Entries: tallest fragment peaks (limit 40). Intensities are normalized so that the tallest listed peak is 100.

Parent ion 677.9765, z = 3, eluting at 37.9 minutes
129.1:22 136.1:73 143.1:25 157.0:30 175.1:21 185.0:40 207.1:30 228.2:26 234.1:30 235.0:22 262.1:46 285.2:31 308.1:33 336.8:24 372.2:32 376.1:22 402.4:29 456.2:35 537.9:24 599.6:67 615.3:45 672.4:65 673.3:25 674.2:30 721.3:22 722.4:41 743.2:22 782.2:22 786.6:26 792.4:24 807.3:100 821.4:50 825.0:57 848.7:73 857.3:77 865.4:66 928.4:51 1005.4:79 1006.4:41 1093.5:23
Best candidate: HFPYEESDVAGGAGPQSQR
Match confidence: high
Chemical formula: C87H126N26O31; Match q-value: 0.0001; Source protein: Myotubularin-related protein 13 (Sbf2, E9PXF8); Precursor neutral mass: 2030.908 Da; Order taken from the database: H1-F2, P3-E5, S7-D8, P15-S17
Matched peaks:
- y1, 175.1
- y5, 615.3
- y5(2+), 308.1
- y6, 672.4
- y6(2+), 336.8
- y7, 743.2
- y9, 857.3
- y10, 928.4
- b2, 285.2
- b2(2+), 143.1
- b5, 674.2
- b6(2+), 402.4
- b8, 1005.4
- b17(2+), 865.4
- y1-18, 157.0
- Imm-Y, 136.1
- y6 iso1, 673.3
- b8 iso1, 1006.4

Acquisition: Organism: Mus musculus. Recorded for this sample: strain: Swiss; material: brain synaptic membrane fraction; time: postnatal day 15. Enzymatic digestion was performed using trypsin. Acquired on Orbitrap Fusion with HCD. Low-resolution MS/MS; allow 0.5 m/z on fragment masses.